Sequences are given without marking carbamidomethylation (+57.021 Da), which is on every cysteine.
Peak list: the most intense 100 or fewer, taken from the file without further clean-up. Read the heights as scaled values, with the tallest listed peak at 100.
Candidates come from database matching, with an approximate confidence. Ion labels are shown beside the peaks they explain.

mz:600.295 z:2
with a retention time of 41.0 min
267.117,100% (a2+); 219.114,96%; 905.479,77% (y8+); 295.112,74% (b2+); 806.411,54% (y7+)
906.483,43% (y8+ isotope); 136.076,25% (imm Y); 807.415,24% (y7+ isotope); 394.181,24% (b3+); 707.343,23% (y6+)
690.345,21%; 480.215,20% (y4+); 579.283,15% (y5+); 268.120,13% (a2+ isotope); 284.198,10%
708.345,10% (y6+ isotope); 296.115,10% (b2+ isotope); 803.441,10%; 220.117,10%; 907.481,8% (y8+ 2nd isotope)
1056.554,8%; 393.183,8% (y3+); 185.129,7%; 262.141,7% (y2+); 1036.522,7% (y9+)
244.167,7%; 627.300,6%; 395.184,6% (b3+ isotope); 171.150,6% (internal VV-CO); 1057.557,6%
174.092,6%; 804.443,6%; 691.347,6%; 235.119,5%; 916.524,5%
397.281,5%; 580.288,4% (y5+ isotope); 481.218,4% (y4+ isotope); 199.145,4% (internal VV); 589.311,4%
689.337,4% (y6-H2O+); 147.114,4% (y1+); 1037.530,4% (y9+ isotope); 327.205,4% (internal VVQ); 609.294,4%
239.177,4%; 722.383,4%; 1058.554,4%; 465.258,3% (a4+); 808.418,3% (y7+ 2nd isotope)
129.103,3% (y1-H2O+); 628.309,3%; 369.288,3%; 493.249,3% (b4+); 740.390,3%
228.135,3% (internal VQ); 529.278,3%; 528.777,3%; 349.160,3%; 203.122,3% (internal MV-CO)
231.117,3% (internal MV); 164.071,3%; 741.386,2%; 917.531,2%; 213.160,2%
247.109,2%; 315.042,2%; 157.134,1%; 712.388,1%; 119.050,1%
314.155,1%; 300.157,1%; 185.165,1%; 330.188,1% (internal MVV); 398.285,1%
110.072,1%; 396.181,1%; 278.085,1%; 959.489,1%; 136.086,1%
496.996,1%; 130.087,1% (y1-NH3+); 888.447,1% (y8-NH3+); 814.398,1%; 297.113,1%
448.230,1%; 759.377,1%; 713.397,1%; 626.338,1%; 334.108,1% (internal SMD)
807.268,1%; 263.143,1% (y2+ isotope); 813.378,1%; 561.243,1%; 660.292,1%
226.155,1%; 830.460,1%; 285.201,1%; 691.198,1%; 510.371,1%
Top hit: YMVVQVSMDK, near certain, 99%
Formula: C52H86N12O16S2
Theoretical neutral mass: 1198.5726 Da
Share of listed intensity explained: 68%
Bonds covered: 9 of 9
Taxon: Homo sapiens
Neutral mass: 1198.575 Da

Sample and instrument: The sample was obtained from Homo sapiens. The proteins had been digested by trypsin. MS/MS fragmentation: HCD.